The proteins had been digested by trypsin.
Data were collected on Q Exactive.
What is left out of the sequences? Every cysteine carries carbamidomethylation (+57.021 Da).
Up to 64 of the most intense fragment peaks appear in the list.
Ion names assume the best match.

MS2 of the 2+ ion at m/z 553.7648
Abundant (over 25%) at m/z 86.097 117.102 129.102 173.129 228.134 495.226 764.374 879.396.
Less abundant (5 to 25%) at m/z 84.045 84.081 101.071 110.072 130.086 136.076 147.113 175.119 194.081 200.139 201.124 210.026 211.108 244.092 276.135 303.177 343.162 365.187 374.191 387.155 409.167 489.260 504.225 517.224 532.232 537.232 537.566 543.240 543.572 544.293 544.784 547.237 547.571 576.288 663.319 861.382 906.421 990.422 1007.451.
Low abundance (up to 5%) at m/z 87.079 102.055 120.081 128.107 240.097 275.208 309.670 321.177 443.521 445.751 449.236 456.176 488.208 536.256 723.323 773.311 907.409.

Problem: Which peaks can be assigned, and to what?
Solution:
84.045 → imm(Q-17)
101.071 → imm(Q)
175.119 → y1
200.139 → a2
211.108 → b2-17
228.134 → b2
244.092 → internal-QD
303.177 → y2
343.162 → b3
489.260 → y3
495.226 → y8-18^2
504.225 → y8^2
576.288 → y4
663.319 → y5
764.374 → y6
861.382 → y7-18
879.396 → y7
990.422 → y8-17
1007.451 → y8

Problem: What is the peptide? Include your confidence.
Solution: VQDTSSWQR (99%)

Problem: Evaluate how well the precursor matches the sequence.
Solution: Compared with the calculated m/z (553.7649), the error amounts to -0.2 ppm.

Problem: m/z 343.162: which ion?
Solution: What appears at m/z 343.162 is b3, namely the first 3 residues (VQD), charge 1+.

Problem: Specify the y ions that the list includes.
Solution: y1, y2, y3, y4, y5, y6, y7 and y8.